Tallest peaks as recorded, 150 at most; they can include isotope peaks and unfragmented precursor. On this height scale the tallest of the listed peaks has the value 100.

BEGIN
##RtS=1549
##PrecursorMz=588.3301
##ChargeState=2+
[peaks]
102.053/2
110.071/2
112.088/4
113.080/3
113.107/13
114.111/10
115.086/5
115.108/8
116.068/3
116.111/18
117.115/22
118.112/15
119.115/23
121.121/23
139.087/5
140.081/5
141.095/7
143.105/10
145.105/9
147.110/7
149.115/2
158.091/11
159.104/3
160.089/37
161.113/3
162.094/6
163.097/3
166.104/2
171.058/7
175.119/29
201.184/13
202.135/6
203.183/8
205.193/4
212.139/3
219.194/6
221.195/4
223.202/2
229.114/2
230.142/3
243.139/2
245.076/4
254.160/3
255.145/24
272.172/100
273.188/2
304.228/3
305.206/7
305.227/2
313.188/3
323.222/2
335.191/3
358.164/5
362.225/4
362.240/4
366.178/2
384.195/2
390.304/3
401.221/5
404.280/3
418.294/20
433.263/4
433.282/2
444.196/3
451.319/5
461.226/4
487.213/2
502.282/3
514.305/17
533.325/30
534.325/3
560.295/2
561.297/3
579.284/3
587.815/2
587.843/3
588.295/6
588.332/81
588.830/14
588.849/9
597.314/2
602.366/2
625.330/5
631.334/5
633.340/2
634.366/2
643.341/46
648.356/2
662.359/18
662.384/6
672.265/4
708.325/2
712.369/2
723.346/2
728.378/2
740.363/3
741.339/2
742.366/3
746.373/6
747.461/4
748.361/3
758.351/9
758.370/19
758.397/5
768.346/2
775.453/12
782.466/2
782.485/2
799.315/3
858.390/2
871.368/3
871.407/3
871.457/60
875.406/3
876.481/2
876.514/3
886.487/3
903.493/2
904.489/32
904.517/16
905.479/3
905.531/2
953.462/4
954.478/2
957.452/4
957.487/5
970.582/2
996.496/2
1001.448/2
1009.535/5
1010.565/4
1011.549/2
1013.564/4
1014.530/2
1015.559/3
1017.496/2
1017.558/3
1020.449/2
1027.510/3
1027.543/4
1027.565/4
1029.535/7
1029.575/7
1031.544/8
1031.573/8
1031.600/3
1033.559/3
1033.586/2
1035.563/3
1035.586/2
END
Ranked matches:
1) (itraq8)-IDELEPR | high
Mods: an iTRAQ 8-plex tag on the N-terminus
Elemental formula: C44[13C]7H86N13[15N]O17
Matched intensity: 55%
Backbone bonds with an ion: 6 of 6
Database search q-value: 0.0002
Source protein: Neutral alpha-glucosidase AB (Ganab, Q8BHN3)
Taxon: Mus musculus
Ions assigned: y_1 175.119, y_2 272.172, y_3 401.221, y_4 514.305, y_5 643.341, y_6 758.370, b_1 418.294, b_2 533.325, b_3 662.359, b_4 775.453, b_5 904.489, y_1-NH3 158.091, y_2-H2O 254.160, y_2-NH3 255.145, y_3-NH3 384.195, y_5-H2O 625.330, y_6-H2O 740.363, y_6-NH3 741.339, b_5-H2O 886.487, a_1 390.304, a_3 634.366, a_4 747.461, p++ 588.332, internal-DE 245.076, internal-DEL 358.164, immonium R-NH3 112.088, reporter 113.107, reporter 114.111, reporter 115.108, reporter 116.111, reporter 117.115, reporter 118.112, reporter 119.115, reporter 121.121, b_2 iso1 534.325, p++ iso1 588.830

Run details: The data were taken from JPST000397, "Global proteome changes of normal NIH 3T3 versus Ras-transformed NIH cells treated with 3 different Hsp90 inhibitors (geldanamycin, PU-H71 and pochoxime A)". The biological source of the sample is Mus musculus. Cell pellets after 24 h inhibitor or DMSO treatment; tryptic digestion, iTRAQ 8-plex labelling, peptide fractionation, LC-MS/MS on TripleTOF 5600, quantification with ProteinPilot. Recorded for this sample: material: cultured fibroblast cells; time: 24 h treatment; medium: DMEM with 10% fetal bovine serum; mixed in run: normal NIH-3T3 and Ras-transformed NIH-3T3 cells treated with vehicle (DMSO), geldanamycin, PU-H71 or pochoxime A. Digestion enzyme: trypsin. Analysis was carried out on TripleTOF 5600.